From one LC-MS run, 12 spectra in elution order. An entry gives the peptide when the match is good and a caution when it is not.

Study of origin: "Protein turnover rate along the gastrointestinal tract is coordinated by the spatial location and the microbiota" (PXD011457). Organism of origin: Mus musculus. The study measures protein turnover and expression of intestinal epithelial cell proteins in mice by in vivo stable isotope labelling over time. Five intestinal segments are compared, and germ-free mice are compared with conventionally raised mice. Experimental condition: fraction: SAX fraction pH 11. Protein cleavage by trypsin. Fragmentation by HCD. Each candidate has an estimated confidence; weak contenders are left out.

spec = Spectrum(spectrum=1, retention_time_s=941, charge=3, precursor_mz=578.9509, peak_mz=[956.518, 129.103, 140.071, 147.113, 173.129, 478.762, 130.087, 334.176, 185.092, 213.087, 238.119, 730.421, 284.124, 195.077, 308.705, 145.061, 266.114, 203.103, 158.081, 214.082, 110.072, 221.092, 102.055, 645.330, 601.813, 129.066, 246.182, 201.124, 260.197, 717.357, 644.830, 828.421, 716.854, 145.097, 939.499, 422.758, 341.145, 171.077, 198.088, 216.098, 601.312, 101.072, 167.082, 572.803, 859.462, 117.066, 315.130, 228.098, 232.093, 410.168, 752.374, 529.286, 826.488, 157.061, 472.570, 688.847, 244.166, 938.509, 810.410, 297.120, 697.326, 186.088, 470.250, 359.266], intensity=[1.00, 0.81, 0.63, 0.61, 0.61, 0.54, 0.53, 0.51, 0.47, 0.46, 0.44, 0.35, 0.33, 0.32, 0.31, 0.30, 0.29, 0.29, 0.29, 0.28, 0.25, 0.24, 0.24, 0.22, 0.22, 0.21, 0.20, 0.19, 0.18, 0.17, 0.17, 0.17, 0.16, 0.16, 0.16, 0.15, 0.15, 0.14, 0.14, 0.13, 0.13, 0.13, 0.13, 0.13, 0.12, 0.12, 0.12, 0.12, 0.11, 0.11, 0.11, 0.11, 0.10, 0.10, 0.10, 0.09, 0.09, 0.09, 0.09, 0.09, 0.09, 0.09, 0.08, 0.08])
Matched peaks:
mz,ion
147.113,y1 +K
260.197,y2 +L
730.421,y6
859.462,y7 +E
956.518,y8 +P
478.762,y8^2
529.286,y9^2 +T
572.803,y10^2 +S
601.312,y11^2 +G
644.830,y12^2 +S
716.854,y14^2 +GS
752.374,y15^2 +A
129.103,y1-18
130.087,y1-17
938.509,y8-18
939.499,y8-17
470.250,y8-17^2
213.087,b2-18
284.124,b3-18
341.145,b4-18
102.055,a1
203.103,a2
198.088,AGS-18 internal
214.082,GSS-18 internal
216.098,AGS internal
232.093,GSS internal
697.326,PEGREQ internal
101.072,imm(Q)
601.813,y11^2 13C
645.330,y12^2 13C
717.357,y14^2 13C
Proposed sequence: ETAGSSGSTPEGREQLK selected as M+1 - confident

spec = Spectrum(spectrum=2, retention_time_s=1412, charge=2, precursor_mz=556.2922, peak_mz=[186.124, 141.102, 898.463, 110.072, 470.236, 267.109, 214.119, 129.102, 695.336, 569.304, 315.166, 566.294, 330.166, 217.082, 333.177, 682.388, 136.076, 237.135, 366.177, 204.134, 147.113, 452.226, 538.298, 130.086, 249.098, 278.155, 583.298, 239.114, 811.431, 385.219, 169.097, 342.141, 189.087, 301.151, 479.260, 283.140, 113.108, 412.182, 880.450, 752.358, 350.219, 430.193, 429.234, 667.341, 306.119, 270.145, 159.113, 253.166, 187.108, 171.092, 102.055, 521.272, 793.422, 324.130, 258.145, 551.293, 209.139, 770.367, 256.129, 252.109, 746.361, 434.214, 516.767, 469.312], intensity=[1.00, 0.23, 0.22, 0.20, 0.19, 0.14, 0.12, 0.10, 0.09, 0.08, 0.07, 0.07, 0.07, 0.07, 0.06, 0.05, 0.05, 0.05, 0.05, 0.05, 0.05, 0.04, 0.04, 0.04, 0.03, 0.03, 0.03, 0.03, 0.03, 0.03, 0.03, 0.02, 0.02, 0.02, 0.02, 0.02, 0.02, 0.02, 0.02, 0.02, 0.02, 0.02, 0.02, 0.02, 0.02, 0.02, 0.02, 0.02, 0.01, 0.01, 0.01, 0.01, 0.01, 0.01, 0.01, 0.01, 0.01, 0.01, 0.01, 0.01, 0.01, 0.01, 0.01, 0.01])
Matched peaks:
mz,ion
147.113,y1 +K
204.134,y2 +G
333.177,y3 +E
470.236,y4 +H
569.304,y5 +V
682.388,y6 +I
811.431,y7 +E
898.463,y8 +S
214.119,b2 +[Carbamidomethyl]-GV
301.151,b3 +S
430.193,b4 +E
129.102,y1-18
130.086,y1-17
187.108,y2-17
315.166,y3-18
452.226,y4-18
551.293,y5-18
793.422,y7-18
880.450,y8-18
283.140,b3-18
412.182,b4-18
186.124,a2
189.087,SE-28 internal
209.139,VH-28 internal
217.082,SE internal
237.135,VH internal
239.114,HE-28 internal
249.098,HE-18 internal
267.109,HE internal
306.119,HEG-18 internal
324.130,HEG internal
330.166,SEI internal
350.219,IVH internal
366.177,VHE internal
429.234,VSEI internal
479.260,EIVH internal
102.055,imm(E)
110.072,imm(H)
Proposed sequence: [Carbamidomethyl]-GVSEIVHEGK - leaning

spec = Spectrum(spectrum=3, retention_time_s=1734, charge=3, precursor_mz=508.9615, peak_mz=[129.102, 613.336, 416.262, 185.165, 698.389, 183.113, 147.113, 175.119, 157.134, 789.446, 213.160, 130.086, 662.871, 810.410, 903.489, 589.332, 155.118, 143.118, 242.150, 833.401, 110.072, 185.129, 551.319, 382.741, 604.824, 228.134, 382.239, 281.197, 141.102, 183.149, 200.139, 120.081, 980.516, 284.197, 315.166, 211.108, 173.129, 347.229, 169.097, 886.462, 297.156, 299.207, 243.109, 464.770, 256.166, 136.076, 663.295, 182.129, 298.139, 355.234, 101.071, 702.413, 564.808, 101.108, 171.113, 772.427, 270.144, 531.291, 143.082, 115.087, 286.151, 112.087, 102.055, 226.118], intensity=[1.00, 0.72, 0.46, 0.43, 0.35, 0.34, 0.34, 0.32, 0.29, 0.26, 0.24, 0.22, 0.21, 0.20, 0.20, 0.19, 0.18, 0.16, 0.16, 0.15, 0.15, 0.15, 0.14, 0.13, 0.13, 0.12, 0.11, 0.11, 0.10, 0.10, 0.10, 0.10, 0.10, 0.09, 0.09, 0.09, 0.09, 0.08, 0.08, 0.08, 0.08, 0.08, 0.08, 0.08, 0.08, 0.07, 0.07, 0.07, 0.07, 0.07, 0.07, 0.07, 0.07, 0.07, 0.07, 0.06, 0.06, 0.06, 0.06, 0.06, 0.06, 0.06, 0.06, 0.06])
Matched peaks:
mz,ion
175.119,y1 +R
416.262,y3 +LQ
531.291,y4 +D
772.427,y6 +QI
464.770,y7^2 +R
564.808,y9^2 +AE
613.336,y10^2 +P
662.871,y11^2 +V
698.389,y12^2 +A
200.139,b2 +KA
299.207,b3 +V
286.151,y2-17
604.824,y10-17^2
182.129,b2-18
183.113,b2-17
281.197,b3-18
141.102,b3-18^2
101.108,a1
298.139,PAE internal
101.071,imm(Q)
102.055,imm(E)
112.087,imm(R-17)
Proposed sequence: KAVPAERQIDLQR selected as M+1 - confident

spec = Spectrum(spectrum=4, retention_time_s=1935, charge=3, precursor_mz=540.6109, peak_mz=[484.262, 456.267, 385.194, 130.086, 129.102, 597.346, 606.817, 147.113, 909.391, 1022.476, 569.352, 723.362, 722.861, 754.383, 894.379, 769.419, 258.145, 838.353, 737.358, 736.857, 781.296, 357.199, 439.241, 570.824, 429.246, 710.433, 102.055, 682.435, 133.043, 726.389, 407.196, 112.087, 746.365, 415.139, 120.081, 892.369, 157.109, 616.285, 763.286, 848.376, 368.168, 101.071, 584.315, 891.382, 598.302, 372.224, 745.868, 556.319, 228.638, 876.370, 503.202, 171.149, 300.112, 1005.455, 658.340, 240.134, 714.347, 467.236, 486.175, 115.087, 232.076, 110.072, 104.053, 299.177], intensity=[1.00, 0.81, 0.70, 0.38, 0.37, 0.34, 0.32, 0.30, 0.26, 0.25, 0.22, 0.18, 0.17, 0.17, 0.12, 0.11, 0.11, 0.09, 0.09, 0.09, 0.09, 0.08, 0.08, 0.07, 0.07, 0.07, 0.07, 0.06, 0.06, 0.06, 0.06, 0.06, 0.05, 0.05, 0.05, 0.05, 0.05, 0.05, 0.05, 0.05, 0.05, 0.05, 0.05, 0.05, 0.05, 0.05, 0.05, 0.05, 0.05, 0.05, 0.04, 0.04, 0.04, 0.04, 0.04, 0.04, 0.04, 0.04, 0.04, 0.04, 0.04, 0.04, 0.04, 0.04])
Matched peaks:
mz,ion
147.113,y1 +K
407.196,y3 +ME
838.353,y6 +C[Carbamidomethyl]RD
909.391,y7 +A
1022.476,y8 +L
385.194,b4
484.262,b5 +V
597.346,b6 +I
299.177,b6^2
710.433,b7 +L
606.817,b11^2
736.857,b13^2 +ME
129.102,y1-18
130.086,y1-17
258.145,y2-18
891.382,y7-18
892.369,y7-17
1005.455,y8-17
722.861,y13-18^2
368.168,b4-17
467.236,b5-17
598.302,b11-17^2
357.199,a4
456.267,a5
569.352,a6
682.435,a7
232.076,AC[Carbamidomethyl] internal
503.202,AC[Carbamidomethyl]RD internal
102.055,imm(E)
104.053,imm(M)
112.087,imm(R-17)
133.043,imm(C(cam))
723.362,y13-18^2 13C
737.358,b13^2 13C
Proposed sequence: RGGNVILAC[Carbamidomethyl]RDMEK selected as M+1 - confident

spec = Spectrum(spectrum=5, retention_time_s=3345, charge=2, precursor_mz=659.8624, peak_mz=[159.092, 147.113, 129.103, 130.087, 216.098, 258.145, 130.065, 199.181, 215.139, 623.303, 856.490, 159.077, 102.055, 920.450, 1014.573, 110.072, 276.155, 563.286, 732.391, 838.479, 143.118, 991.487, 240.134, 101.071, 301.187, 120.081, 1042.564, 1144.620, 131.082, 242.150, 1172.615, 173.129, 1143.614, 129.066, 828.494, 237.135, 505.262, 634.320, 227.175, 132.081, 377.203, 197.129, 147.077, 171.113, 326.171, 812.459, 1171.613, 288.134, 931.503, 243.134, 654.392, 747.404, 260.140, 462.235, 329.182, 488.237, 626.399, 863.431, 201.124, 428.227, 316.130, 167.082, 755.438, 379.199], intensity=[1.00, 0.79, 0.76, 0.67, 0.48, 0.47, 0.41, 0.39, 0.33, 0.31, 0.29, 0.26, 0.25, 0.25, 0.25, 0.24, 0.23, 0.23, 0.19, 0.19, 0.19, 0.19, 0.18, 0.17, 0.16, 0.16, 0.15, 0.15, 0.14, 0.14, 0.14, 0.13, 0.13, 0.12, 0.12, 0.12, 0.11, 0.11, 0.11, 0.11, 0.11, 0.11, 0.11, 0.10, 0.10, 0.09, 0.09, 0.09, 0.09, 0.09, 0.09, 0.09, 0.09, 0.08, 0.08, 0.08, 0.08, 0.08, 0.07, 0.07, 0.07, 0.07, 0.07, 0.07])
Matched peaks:
mz,ion
147.113,y1 +K
276.155,y2 +E
462.235,y3 +W
563.286,y4 +T
428.227,b4
654.392,b6 +LI
755.438,b7 +T
856.490,b8 +T
1042.564,b9 +W
1171.613,b10 +E
129.103,y1-18
130.087,y1-17
258.145,y2-18
838.479,b8-18
147.077,a2
626.399,a6
828.494,a8
1014.573,a9
1143.614,a10
102.055,imm(E)
159.092,imm(W)
1144.620,a10 13C
1172.615,b10 13C
Proposed sequence: SSPRLITTWEK selected as M+1 - confident

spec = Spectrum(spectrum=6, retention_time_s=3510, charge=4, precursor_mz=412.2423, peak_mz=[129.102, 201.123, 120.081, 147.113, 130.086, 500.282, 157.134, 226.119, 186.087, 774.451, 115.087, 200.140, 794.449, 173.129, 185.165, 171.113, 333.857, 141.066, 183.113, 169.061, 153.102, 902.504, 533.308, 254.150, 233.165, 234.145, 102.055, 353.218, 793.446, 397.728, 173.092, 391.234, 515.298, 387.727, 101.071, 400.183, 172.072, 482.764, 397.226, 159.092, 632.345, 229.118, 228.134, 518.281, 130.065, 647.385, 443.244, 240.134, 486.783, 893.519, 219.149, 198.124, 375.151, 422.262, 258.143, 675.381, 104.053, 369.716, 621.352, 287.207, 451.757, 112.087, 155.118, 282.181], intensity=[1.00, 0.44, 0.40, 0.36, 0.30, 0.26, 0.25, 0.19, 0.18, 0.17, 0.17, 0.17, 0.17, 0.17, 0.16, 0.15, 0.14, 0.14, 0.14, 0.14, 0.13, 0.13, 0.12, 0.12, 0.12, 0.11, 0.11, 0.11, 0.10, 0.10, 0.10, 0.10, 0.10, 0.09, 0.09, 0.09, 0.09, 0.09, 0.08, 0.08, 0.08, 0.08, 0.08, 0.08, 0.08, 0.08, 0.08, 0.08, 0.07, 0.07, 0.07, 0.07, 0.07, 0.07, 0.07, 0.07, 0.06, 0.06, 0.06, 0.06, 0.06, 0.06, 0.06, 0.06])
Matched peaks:
mz,ion
147.113,y1 +K
234.145,y2 +S
675.381,y6
774.451,y7 +V
387.727,y7^2
902.504,y8 +Q
451.757,y8^2
500.282,y9^2 +P
333.857,y9^3
533.308,b5
129.102,y1-18
130.086,y1-17
443.244,y8-17^2
515.298,b5-18
101.071,imm(Q)
102.055,imm(E)
112.087,imm(R-17)
120.081,imm(F)
Proposed sequence: KVFASLPQVERGVSK selected as M+1 - confident

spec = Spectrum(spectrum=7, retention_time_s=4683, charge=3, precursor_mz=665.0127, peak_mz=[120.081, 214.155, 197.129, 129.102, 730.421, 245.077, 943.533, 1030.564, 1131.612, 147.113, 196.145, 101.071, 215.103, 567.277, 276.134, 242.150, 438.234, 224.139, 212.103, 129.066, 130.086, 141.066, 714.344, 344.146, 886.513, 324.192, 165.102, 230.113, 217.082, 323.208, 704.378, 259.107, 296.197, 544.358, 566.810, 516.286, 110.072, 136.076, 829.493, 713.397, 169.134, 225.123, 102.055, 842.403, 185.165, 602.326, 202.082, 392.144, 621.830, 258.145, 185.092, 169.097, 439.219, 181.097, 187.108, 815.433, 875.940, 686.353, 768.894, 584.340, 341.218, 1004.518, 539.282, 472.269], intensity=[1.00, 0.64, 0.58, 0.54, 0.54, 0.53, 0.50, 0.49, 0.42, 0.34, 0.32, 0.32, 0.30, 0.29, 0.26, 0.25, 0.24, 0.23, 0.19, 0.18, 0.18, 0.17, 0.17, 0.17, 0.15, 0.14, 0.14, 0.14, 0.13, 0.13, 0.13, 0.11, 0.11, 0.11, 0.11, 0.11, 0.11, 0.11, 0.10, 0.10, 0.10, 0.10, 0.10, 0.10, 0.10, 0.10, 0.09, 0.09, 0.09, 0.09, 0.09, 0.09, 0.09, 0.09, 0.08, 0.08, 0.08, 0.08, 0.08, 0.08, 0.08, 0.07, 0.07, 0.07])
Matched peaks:
mz,ion
147.113,y1 +K
544.358,y4 +RLQ
730.421,y6 +GE
829.493,y7 +V
886.513,y8 +G
943.533,y9 +G
472.269,y9^2
1030.564,y10 +S
1131.612,y11 +T
242.150,b2 +QL
341.218,b3 +V
129.102,y1-18
130.086,y1-17
258.145,y2-17
713.397,y6-17
621.830,y12-17^2
224.139,b2-18
225.123,b2-17
323.208,b3-18
324.192,b3-17
438.234,b4-18
439.219,b4-17
567.277,b5-18
714.344,b6-18
842.403,b7-18
101.071,a1
214.155,a2
187.108,VD-28 internal
202.082,SGG internal
212.103,QT-18 internal
215.103,VD internal
217.082,DE-28 internal
230.113,QT internal
245.077,DE internal
276.134,FQ internal
344.146,VDE internal
392.144,DEF internal
102.055,imm(E)
120.081,imm(F)
Proposed sequence: QLVDEFQTSGGVGERLQK selected as M+2 - fairly confident

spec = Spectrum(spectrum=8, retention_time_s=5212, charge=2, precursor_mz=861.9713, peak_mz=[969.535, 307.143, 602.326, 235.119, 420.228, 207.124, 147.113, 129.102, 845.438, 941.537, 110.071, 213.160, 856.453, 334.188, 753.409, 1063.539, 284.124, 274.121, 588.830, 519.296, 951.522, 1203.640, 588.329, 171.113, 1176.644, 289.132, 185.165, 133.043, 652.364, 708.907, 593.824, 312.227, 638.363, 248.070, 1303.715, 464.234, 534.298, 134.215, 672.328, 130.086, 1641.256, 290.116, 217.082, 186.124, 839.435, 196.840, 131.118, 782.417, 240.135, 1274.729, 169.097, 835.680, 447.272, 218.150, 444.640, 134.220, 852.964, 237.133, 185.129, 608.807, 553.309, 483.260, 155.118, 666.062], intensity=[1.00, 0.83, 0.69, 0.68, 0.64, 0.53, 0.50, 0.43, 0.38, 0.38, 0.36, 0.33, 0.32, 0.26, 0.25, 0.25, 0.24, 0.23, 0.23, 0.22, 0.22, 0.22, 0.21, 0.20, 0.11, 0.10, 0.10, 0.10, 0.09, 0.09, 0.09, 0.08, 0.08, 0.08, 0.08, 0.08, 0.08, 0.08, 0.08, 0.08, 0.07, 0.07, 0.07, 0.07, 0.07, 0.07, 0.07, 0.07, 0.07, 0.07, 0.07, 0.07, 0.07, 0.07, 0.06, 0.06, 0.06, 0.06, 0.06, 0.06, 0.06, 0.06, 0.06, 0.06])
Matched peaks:
mz,ion
147.113,y1 +K
307.143,y2 +C[Carbamidomethyl]
420.228,y3 +L
519.296,y4 +V
753.409,y6 +PH
217.082,b2 +ES
672.328,b6
856.453,b8 +AL
969.535,b9 +L
1203.640,b11 +PH
602.326,b11^2
129.102,y1-18
130.086,y1-17
289.132,y2-18
290.116,y2-17
652.364,y11-18^2
839.435,b8-17
951.522,b9-18
941.537,a9
852.964,parent-17^2
185.129,LA internal
185.165,VL-28 internal
207.124,PH-28 internal
213.160,VL internal
235.119,PH internal
237.133,HV internal
274.121,LC[Carbamidomethyl] internal
334.188,PHV internal
447.272,LPHV internal
110.071,imm(H)
133.043,imm(C(cam))
Proposed sequence: ESLADRALLPHVLC[Carbamidomethyl]K selected as M+1 - confident

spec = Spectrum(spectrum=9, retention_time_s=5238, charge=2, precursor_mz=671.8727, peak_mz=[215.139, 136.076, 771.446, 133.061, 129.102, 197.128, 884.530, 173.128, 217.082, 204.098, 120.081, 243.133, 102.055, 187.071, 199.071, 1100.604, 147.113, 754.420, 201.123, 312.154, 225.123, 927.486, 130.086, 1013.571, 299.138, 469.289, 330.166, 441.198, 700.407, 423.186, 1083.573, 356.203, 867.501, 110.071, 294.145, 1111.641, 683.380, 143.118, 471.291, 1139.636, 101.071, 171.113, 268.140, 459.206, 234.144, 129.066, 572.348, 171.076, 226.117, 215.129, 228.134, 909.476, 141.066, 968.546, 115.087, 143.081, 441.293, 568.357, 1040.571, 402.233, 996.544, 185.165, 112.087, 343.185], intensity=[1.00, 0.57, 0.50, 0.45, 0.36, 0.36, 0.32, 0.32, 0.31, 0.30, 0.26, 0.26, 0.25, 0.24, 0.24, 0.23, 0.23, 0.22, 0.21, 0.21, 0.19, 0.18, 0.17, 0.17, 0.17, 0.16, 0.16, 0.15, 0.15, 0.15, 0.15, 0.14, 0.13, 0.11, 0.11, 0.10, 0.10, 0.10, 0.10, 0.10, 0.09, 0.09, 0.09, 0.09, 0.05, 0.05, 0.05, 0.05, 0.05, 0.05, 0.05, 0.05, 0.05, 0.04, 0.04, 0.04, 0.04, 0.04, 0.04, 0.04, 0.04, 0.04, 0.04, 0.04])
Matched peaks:
mz,ion
133.061,y1 +N
204.098,y2 +A
572.348,y5 +RIV
700.407,y6 +Q
771.446,y7 +A
884.530,y8 +I
1013.571,y9 +E
1100.604,y10 +S
243.133,b2 +EL
330.166,b3 +S
459.206,b4 +E
927.486,b8
1040.571,b9 +I
1139.636,b10 +V
187.071,y2-17
683.380,y6-17
754.420,y7-17
867.501,y8-17
996.544,y9-17
1083.573,y10-17
225.123,b2-18
312.154,b3-18
441.198,b4-18
909.476,b8-18
102.055,a1
215.139,a2
1111.641,a10
143.118,VA-28 internal
171.113,VA internal
173.128,LS-28 internal
199.071,SE-18 internal
201.123,LS internal
217.082,SE internal
356.203,AQR internal
469.289,IAQR internal
101.071,imm(Q)
112.087,imm(R-17)
Proposed sequence: ELSEIAQRIVAN - confident

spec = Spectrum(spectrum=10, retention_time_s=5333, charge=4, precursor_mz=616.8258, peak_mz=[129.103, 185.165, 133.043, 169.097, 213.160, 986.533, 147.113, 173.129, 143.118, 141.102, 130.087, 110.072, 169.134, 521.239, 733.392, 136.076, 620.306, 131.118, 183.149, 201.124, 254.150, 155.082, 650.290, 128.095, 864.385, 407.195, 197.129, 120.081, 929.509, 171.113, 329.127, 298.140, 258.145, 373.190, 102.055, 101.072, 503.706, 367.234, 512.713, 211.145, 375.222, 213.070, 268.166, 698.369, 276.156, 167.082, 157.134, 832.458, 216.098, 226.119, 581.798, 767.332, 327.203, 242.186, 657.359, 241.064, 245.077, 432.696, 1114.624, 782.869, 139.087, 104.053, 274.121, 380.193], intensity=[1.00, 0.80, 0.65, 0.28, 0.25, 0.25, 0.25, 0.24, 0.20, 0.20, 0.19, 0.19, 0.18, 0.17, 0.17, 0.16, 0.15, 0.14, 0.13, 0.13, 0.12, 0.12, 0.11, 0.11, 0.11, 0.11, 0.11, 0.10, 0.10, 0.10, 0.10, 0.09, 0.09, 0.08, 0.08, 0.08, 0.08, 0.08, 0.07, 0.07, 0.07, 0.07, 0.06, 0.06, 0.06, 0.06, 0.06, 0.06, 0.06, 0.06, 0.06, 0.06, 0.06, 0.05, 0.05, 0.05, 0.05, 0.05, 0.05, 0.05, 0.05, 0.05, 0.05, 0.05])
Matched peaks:
mz,ion
147.113,y1 +K
276.156,y2 +E
407.195,y3 +M
521.239,y4 +N
620.306,y5 +V
733.392,y6 +L
832.458,y7 +V
929.509,y8 +P
986.533,y9 +G
1114.624,y10 +K
213.160,b2 +VL
373.190,b3 +C[Carbamidomethyl]
129.103,y1-18
130.087,y1-17
258.145,y2-18
185.165,a2
254.150,GPV internal
298.140,PAE internal
327.203,LVN internal
329.127,C[Carbamidomethyl]PA internal
367.234,GPVL internal
650.290,PAETNH internal
102.055,imm(E)
104.053,imm(M)
110.072,imm(H)
133.043,imm(C(cam))
Proposed sequence: VLC[Carbamidomethyl]PAETNHVDIKGPVLVNMEK selected as M+1 - confident

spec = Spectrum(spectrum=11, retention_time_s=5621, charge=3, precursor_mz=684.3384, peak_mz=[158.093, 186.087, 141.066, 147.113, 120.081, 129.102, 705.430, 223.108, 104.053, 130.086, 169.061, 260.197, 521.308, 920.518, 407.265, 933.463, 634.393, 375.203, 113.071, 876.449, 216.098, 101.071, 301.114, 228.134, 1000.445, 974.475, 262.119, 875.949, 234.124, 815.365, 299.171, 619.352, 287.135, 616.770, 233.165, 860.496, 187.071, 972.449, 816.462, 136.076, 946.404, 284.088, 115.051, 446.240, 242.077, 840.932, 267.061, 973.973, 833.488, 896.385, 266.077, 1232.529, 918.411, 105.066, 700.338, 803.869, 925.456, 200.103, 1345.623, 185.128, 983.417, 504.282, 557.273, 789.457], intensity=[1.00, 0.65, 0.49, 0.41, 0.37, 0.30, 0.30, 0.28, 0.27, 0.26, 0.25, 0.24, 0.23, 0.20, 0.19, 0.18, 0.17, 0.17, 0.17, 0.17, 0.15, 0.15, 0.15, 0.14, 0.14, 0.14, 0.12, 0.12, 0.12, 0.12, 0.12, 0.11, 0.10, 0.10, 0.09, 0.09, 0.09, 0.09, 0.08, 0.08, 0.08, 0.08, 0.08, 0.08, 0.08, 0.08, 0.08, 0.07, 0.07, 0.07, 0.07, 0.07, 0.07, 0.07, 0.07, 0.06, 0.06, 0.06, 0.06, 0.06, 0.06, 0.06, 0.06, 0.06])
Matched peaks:
mz,ion
147.113,y1 +K
260.197,y2 +I
407.265,y3 +F
521.308,y4 +N
634.393,y5 +L
705.430,y6 +A
833.488,y7 +Q
920.518,y8 +S
875.949,y16^2
933.463,y17^2 +N[Deamidated]
186.087,b2 +NA
301.114,b3 +N[Deamidated]
1000.445,b10
129.102,y1-18
130.086,y1-17
504.282,y4-17
816.462,y7-17
169.061,b2-17
284.088,b3-17
983.417,b10-17
158.093,a2
972.449,a10
185.128,AL internal
187.071,AN[Deamidated] internal
200.103,AQ internal
216.098,SQ internal
228.134,LN internal
234.124,NF-28 internal
262.119,NF internal
287.135,SQA internal
299.171,ALN internal
375.203,LNF internal
446.240,ALNF internal
101.071,imm(Q)
104.053,imm(M)
120.081,imm(F)
876.449,y16^2 13C
Proposed sequence: NAN[Deamidated]AQERSGAMSQALNFIK - confident

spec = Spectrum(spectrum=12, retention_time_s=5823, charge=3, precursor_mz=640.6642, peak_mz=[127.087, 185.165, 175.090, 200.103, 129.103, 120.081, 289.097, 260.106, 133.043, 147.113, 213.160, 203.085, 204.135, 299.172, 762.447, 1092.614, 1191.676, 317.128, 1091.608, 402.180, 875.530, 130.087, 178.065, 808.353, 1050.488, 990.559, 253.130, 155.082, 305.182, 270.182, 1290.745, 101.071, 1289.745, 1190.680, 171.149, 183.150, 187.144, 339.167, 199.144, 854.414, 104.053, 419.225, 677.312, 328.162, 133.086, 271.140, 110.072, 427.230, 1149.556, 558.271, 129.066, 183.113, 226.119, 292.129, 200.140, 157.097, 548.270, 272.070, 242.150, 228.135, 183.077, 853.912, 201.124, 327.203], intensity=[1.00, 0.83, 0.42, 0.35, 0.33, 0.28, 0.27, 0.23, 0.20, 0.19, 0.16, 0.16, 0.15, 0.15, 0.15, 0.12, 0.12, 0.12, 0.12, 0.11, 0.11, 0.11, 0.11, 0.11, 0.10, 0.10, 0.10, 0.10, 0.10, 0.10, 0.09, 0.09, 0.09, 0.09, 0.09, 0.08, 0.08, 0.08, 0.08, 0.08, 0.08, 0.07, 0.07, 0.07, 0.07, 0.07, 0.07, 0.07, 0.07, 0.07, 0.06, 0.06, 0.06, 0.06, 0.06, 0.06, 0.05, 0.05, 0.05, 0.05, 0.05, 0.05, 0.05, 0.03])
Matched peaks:
mz,ion
147.113,y1 +K
204.135,y2 +G
305.182,y3 +T
419.225,y4 +N
548.270,y5 +E
677.312,y6 +E
808.353,y7 +M
1050.488,y9 +NK
1149.556,y10 +V
853.912,y15^2
213.160,b2 +VI
270.182,b3 +G
129.103,y1-18
130.087,y1-17
185.165,a2
317.128,GVC[Carbamidomethyl] internal
327.203,LVN internal
402.180,C[Carbamidomethyl]QL internal
101.071,imm(Q)
104.053,imm(M)
133.043,imm(C(cam))
854.414,y15^2 13C
Proposed sequence: VIGVC[Carbamidomethyl]QLVNKMEENTGK selected as M+1 - confident